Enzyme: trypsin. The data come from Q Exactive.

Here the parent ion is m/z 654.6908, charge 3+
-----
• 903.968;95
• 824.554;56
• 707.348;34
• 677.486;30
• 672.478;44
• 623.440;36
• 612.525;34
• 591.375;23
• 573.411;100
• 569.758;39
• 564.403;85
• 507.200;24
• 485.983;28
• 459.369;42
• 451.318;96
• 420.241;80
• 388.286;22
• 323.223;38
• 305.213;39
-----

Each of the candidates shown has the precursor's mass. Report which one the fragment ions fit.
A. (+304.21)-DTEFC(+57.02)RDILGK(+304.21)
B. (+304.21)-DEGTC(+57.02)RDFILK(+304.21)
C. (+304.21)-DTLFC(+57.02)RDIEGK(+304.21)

B, namely (+304.21)-DEGTC(+57.02)RDFILK(+304.21).

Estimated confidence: very high
Fragment assignments:
| m/z | ion |
|---|---|
| 451.318 | y1+ |
| 564.403 | y2+ |
| 420.241 | b1+ |
| 824.554 | y4+ |
| 305.213 | cleaved tag |
| 569.758 | b7++ |
| 707.348 | b4+ |
| 677.486 | y3+ |